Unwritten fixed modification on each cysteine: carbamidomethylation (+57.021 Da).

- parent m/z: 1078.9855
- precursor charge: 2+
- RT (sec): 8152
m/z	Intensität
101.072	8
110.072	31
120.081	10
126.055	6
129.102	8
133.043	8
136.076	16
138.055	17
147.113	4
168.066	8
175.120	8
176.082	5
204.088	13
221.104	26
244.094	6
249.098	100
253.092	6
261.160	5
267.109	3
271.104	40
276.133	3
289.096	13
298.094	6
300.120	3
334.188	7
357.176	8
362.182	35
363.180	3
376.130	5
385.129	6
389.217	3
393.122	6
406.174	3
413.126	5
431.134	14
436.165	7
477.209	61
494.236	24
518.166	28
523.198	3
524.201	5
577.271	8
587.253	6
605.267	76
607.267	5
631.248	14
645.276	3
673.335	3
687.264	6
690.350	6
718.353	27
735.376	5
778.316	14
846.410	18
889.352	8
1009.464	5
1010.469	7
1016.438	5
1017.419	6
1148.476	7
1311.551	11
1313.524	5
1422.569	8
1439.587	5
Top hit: [-17.0265]-QHLDQLQYNQQFLSCHD (firm)
Modified residues: cyclisation to pyroglutamate on the N-terminus; Elemental formula: C93H133N27O31S; Calculated mass: 2155.9382 Da; Error: +8.5 ppm; Intensity explained: 81%; Bond coverage: 12 of 16; From protein: Medium-chain acyl-CoA ligase ACSF2, mitochondrial (ACSF2, Q96CM8); Organism: Homo sapiens; Order not fixed by the main ion series: Q1-H2, N9-Q11, H16-D17
Annotation: imm(Q) (101.072), imm(H) (110.072), imm(F) (120.081), imm(C(cam)) (133.043), imm(Y) (136.076), a2 (221.104), int DQ (244.094), b2 (249.098), y2-H2O (253.092), int FL (261.160), y2 (271.104), int QF (276.133), int CH (298.094), a3 (334.188), int LDQ (357.176), b3 (362.182), int SCH (385.129), int QFL (389.217), int QYN (406.174), y3-H2O (413.126), y3 (431.134), b4 (477.209), int HLDQ (494.236), y4 (518.166), a5 (577.271), b5-H2O (587.253), b5 (605.267), y5 (631.248), b6 (718.353), y6 (778.316), b7 (846.410), y7-NH3 (889.352), b8 (1009.464), y8-NH3 (1017.419), y9 (1148.476), y10 (1311.551), y11-NH3 (1422.569), y11 (1439.587)

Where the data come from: The sample was obtained from Homo sapiens. Sample details: material: breast tumour tissue (FFPE) spiked with super-SILAC mix. These are HCD spectra.